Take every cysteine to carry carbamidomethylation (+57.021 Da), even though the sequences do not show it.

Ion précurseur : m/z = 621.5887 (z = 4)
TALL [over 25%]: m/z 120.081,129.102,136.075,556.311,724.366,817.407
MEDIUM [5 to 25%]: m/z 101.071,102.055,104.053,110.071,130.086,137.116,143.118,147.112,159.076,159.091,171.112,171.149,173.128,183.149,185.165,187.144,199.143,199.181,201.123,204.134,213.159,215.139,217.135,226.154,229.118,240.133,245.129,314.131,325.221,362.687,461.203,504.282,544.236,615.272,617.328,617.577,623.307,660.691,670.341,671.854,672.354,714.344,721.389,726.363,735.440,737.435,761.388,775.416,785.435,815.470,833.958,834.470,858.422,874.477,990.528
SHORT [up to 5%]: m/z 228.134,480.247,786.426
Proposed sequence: KVEFPTDPKVVVYEKPFFEGK [fairly high, 90%]
Monoisotopic mass: 2482.3148 Da | Backbone bonds with an ion: 9 of 20 | From protein: Beta/gamma crystallin domain-containing protein 1 (CRYBG1, Q9Y4K1) | Residues: 1619-1639 | Taxon: Homo sapiens | Residues whose order the peaks leave open: K1-F4, P5-D7, V11-K15, P16-F17, F18-E19
What each peak is: [(147.112, "y1"), (204.134, "y2"), (480.247, "y4"), (724.366, "y6"), (362.687, "y6^2+"), (671.854, "y11^2+"), (721.389, "y12^2+"), (785.435, "y13^2+"), (833.958, "y14^2+"), (556.311, "y14^3+"), (990.528, "y17^2+"), (660.691, "y17^3+"), (504.282, "b4"), (817.407, "b7"), (129.102, "y1-H2O"), (130.086, "y1-NH3"), (617.328, "precursor-NH3^4+"), (325.221, "internal PKV"), (461.203, "internal FPTD"), (102.055, "imm E"), (120.081, "imm F"), (136.075, "imm Y"), (617.577, "precursor-NH3^4+ 13C"), (672.354, "y11^2+ 13C")]

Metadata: Material from Homo sapiens was analysed. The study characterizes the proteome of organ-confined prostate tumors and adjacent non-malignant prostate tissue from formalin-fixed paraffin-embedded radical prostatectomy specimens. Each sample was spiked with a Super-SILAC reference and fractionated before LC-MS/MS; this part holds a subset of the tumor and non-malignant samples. Sample details: material: prostate tissue (FFPE radical prostatectomy); extract: whole cell protein extract, SAX fractionated; method: Super-SILAC spike-in reference, Q Exactive. Peptides were produced with trypsin as the protease. Fragmentation used: HCD.